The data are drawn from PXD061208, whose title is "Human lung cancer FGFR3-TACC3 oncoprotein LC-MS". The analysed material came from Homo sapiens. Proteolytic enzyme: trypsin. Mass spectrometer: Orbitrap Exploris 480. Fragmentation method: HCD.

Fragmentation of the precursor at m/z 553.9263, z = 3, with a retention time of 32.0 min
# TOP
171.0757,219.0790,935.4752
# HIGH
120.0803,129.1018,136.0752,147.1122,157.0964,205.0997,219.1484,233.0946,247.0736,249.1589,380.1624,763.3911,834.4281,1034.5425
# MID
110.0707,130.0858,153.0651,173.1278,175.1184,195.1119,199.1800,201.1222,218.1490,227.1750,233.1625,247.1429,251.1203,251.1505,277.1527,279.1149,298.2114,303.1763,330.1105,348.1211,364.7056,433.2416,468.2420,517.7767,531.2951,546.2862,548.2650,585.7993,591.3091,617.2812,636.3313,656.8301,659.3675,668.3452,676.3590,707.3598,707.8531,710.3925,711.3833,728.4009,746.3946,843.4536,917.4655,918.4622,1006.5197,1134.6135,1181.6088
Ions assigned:
219.0790	a2
935.4752	y9
120.0803	imm(F)
129.1018	y1-H2O
233.0946	MT internal
205.0997	MT-CO internal
763.3911	y7
834.4281	y8
219.1484	FV-CO internal
247.0736	b2
147.1122	y1
1034.5425	y10
380.1624	TMF internal
468.2420	y9^2
591.3091	y11^2
279.1149	MF internal
251.1203	MF-CO internal
1181.6088	y11
548.2650	y5
130.0858	y1-NH3
517.7767	y10^2
433.2416	y4
247.1429	FV internal
676.3590	y6
330.1105	b3-H2O
348.1211	b3
201.1222	y2-NH3
656.8301	y12^2
218.1490	y2
917.4655	y9-H2O
707.3598	y13^2
Candidates:
1. DMTMFVTASKDNTAK [99%]
Mods: none | Monoisotopic mass: 1658.7644 Da | Explained intensity: 59% | Backbone bonds with an ion: 12 of 14 | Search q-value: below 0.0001 | From protein: Eukaryotic translation initiation factor 3 subunit I (EIF3I, Q13347) | Species: Homo sapiens | Residues the ladder does not order: D1-M2, N12-T13
Likely interfering peptide: YIIHKYPSLELER [z=3] - y1 175.1184, b2 277.1527, y4 546.2862, y5 659.3675, y7 843.4536, y8 1006.5197, y9 1134.6135